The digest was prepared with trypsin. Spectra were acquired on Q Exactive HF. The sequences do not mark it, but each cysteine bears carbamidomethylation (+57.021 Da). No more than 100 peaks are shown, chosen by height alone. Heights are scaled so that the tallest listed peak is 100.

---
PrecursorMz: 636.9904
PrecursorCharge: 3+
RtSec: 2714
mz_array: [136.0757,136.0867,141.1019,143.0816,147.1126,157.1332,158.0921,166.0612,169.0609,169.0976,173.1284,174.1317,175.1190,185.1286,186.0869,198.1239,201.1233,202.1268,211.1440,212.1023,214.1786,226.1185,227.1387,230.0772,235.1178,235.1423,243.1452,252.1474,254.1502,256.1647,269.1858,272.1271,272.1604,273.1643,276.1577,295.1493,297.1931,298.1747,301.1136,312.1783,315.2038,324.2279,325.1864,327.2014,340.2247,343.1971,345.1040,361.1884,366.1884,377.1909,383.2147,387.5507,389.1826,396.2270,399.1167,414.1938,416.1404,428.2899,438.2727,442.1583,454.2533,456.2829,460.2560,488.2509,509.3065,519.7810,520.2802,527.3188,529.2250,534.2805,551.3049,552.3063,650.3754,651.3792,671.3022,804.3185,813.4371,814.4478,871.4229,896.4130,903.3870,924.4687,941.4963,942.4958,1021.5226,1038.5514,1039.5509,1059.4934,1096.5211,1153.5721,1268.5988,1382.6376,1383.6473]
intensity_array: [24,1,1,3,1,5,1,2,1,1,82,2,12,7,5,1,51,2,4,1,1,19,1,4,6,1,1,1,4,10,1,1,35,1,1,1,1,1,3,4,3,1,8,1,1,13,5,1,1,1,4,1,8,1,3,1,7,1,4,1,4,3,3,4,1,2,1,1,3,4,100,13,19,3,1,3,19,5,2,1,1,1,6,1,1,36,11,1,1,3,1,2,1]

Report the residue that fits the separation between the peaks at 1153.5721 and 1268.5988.
Observed difference: 115.0267. Matching residue: aspartate (D). Residue mass: 115.0269.

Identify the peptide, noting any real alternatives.
SLAALANDDPQYVPAAHR
Conf.: confident, 99%

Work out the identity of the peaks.
175.1190 y1, 312.1783 y2, 383.2147 y3, 454.2533 y4, 551.3049 y5, 276.1577 y5++, 650.3754 y6, 813.4371 y7, 941.4963 y8, 1038.5514 y9, 519.7810 y9++, 1153.5721 y10, 1268.5988 y11, 1382.6376 y12, 201.1233 b2, 272.1604 b3, 343.1971 b4, 456.2829 b5, 527.3188 b6, 871.4229 b9, 1096.5211 b11, 158.0921 y1-NH3, 295.1493 y2-NH3, 366.1884 y3-NH3, 534.2805 y5-NH3, 924.4687 y8-NH3, 1021.5226 y9-NH3, 254.1502 b3-H2O, 325.1864 b4-H2O, 438.2727 b5-H2O, 509.3065 b6-H2O, 173.1284 a2, 315.2038 a4, 428.2899 a5, 141.1019 int PA-CO, 143.0816 int AA, 157.1332 int LA-CO, 169.0976 int PA, 185.1286 int LA, 186.0869 int AN, 198.1239 int PQ-CO, 226.1185 int PQ, 230.0772 int ND, 256.1647 int LAA, 301.1136 int AND, 327.2014 int AALA, 345.1040 int NDD, 377.1909 int PAAH, 389.1826 int PQY, 416.1404 int ANDD, 442.1583 int NDDP, 488.2509 int PQYV, 136.0757 immonium Y, 174.1317 a2 isotope, 202.1268 b2 isotope, 273.1643 b3 isotope, 520.2802 y9++ isotope, 552.3063 y5 isotope, 651.3792 y6 isotope, 814.4478 y7 isotope, 942.4958 y8 isotope, 1039.5509 y9 isotope, 1383.6473 y12 isotope

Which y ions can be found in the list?
y1, y2, y3, y4, y5, y6, y7, y8, y9, y10, y11 and y12.

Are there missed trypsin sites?
None present.